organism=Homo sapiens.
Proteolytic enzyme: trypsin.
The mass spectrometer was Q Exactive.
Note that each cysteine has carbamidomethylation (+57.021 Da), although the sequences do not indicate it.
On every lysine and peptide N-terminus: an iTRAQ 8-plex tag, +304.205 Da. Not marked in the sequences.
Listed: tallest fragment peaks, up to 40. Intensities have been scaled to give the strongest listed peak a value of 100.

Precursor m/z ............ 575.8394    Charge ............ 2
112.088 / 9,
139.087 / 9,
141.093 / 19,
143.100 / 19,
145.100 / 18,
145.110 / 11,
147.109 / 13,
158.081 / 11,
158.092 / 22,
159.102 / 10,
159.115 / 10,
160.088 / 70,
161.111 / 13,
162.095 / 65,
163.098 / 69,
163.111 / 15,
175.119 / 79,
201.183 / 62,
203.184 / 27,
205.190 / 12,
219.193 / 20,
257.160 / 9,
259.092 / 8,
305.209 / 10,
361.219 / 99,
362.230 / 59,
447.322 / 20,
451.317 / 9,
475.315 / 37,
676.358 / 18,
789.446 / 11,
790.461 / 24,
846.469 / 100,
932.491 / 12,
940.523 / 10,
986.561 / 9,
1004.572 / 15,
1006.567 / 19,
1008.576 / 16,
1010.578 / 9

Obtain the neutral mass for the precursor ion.
Neutral mass: 1149.664 Da; formula: (m/z − 1.00728) × 2.

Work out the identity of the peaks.
  175.119 y1 +R
  361.219 y3 +SV
  676.358 y6 +VTD
  789.446 y7 +I
  362.230 b1 +G
  475.315 b2 +I
  790.461 b5 +VTD
  158.092 y1-NH3
  257.160 y2-NH3
  447.322 a2
  112.088 R-NH3 immonium

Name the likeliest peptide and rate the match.
GIVTDSVR
Confidence: 95%

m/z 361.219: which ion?
The ion y3 accounts for m/z 361.219: the last 3 residues (SVR), charge 1+.

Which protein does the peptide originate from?
Nidogen-1 (NID1, P14543), residues 1068 to 1075.

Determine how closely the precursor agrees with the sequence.
Computed m/z 575.8403, giving -1.6 ppm error.